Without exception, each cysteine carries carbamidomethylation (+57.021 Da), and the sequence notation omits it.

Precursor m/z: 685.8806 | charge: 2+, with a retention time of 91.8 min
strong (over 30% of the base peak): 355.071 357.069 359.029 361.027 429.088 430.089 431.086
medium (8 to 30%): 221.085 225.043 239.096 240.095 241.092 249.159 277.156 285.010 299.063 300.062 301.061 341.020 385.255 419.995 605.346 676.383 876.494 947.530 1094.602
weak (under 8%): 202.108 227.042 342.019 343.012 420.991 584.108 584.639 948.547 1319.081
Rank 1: YLFAK[Lactyl]AGYPLR, probability 0.90
Modifications: lactylation on K5 | Formula: C67H99N15O16 | Share of listed intensity explained: 18% | Bond coverage: 6 of 10 | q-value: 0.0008 | Source protein: Protein ITPRID2 (ITPRID2, P28290) | Location: 725-735 | Measured neutral mass: 1369.747 Da
Assignments: 249.159 a2; 277.156 b2; 385.255 y3; 605.346 y5; 676.383 y6; 876.494 y7; 947.530 y8; 1094.602 y9

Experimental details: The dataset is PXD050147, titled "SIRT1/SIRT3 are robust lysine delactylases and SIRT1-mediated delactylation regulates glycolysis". This sample is of Homo sapiens origin. The sample: strain: HepG2; material: cells; health: hepatoblastoma; genotype: wild type; extract: lysine lactylation peptide enrichment (pan anti-Kla). The protein sample was treated with trypsin for digestion. Setup: Q Exactive HF, HCD.